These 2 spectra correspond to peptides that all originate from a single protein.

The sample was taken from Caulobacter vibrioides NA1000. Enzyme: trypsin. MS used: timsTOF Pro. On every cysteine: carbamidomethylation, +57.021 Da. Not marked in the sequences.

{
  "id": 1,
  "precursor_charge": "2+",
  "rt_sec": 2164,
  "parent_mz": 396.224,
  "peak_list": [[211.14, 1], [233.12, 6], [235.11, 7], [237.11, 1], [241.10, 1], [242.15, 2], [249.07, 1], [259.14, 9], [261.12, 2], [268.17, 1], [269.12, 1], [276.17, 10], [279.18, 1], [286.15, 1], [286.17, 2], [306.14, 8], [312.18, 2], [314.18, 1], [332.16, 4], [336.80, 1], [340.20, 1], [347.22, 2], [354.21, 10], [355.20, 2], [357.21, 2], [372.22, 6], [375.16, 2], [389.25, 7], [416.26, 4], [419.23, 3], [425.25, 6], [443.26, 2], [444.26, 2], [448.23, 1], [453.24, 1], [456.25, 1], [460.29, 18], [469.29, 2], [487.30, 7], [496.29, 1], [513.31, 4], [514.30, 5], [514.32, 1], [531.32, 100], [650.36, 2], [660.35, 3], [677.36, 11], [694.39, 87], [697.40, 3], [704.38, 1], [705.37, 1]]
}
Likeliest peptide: PYAALTR
Match confidence: secure
Matched peaks:
* 233.12 = a2
* 235.11 = internal-YA
* 259.14 = y2-NH3
* 261.12 = b2
* 268.17 = internal-ALT-H2O
* 276.17 = y2
* 286.17 = internal-ALT
* 306.14 = internal-YAA
* 332.16 = b3
* 357.21 = internal-AALT
* 372.22 = y3-NH3
* 389.25 = y3
* 419.23 = internal-YAAL
* 443.26 = y4-NH3
* 460.29 = y4
* 513.31 = y5-H2O
* 514.30 = y5-NH3
* 531.32 = y5
* 677.36 = y6-NH3
* 694.39 = y6

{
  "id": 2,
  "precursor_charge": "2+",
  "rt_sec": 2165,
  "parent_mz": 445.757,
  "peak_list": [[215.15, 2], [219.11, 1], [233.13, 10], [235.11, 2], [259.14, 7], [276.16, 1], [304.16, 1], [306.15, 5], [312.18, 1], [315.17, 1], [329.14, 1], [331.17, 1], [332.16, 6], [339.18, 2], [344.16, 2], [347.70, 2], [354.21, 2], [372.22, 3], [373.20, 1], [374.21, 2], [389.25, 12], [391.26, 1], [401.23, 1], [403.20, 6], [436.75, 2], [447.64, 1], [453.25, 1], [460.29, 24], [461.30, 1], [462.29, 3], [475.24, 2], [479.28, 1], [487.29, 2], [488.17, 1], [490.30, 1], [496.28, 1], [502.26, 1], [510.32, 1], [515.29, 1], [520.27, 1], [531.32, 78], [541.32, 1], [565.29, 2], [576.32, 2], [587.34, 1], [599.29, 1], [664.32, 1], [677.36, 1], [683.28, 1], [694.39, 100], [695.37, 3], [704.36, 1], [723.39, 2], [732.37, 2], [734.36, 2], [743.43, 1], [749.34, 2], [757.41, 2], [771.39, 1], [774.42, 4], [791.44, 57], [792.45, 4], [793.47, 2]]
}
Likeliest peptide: VPYAALTR
Match confidence: secure
Matched peaks:
* 235.11 = internal-YA
* 259.14 = y2-NH3
* 306.15 = internal-YAA
* 332.16 = internal-PYA
* 347.70 = y6(2+)
* 372.22 = y3-NH3
* 389.25 = y3
* 403.20 = internal-PYAA
* 436.75 = p-H2O(2+)
* 460.29 = y4
* 502.26 = b5
* 531.32 = y5
* 677.36 = y6-NH3
* 694.39 = y6
* 774.42 = y7-NH3
* 791.44 = y7

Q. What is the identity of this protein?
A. Adapter for ClpXP proteolysis of tmRNA-tagged proteins SspB (sspB, A0A0H3C8F2).

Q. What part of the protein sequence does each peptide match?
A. VPYAALTR (102-109), PYAALTR (103-109).

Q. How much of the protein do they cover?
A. They cover 5% of the protein, 8 of its 162 residues.